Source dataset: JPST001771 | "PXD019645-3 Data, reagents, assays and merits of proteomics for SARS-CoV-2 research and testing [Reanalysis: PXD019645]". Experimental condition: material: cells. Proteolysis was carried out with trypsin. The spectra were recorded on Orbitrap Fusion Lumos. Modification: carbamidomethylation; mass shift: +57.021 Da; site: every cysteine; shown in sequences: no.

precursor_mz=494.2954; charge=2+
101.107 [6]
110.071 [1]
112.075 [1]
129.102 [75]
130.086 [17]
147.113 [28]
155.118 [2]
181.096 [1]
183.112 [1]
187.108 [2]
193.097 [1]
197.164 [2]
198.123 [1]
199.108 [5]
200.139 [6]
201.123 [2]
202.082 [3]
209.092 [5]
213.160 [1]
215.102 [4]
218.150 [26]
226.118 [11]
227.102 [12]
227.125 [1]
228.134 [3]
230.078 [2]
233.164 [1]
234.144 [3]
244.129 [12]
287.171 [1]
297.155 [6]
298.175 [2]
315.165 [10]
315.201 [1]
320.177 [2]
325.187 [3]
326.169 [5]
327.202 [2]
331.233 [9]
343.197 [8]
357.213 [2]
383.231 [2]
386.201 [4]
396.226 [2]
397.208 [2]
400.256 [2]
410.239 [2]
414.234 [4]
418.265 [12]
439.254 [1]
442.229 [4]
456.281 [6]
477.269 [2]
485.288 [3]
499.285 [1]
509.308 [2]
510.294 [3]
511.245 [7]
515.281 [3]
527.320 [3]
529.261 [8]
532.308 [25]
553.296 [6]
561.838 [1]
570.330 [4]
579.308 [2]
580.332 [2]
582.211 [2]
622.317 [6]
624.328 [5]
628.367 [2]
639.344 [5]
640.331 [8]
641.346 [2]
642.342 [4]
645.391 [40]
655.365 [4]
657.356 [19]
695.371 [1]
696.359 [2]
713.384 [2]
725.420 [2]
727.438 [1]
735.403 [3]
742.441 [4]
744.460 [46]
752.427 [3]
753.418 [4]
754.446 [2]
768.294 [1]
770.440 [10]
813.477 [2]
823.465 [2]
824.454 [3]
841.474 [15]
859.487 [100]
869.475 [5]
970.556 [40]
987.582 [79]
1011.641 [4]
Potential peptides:
1) KDVLNSLAK (prob. 99%)
Calculated monoisotopic mass: 986.5760 Da
Share of listed intensity explained: 81%
Backbone bonds with an ion: 8 of 8
Measured neutral mass: 986.576 Da
Explained peaks: 101.107 is a1; 129.102 is y1-H2O; 130.086 is y1-NH3; 147.113 is y1; 187.108 is int DV-CO; 200.139 is y2-H2O; 201.123 is y2-NH3; 202.082 is int NS; 213.160 is int VL; 215.102 is int DV; 218.150 is y2; 226.118 is b2-H2O; 227.102 is b2-NH3; 228.134 is int LN; 244.129 is b2; 297.155 is int LNS-H2O; 315.165 is int LNS; 315.201 is a3; 320.177 is b6-H2O++; 325.187 is b3-H2O; 326.169 is b3-NH3; 327.202 is int VLN; 331.233 is y3; 343.197 is b3; 386.201 is int NSLA; 400.256 is y4-H2O; 414.234 is int VLNS; 418.265 is y4; 439.254 is b4-NH3; 442.229 is int DVLN; 456.281 is b4; 485.288 is precursor-H2O++; 515.281 is y5-NH3; 532.308 is y5; 553.296 is b5-NH3; 628.367 is y6-NH3; 639.344 is b6-H2O; 640.331 is b6-NH3; 645.391 is y6; 657.356 is b6; 727.438 is y7-NH3; 742.441 is a7; 744.460 is y7; 752.427 is b7-H2O; 753.418 is b7-NH3; 770.440 is b7; 813.477 is a8; 823.465 is b8-H2O; 824.454 is b8-NH3; 841.474 is b8; 859.487 is y8; 987.582 is precursor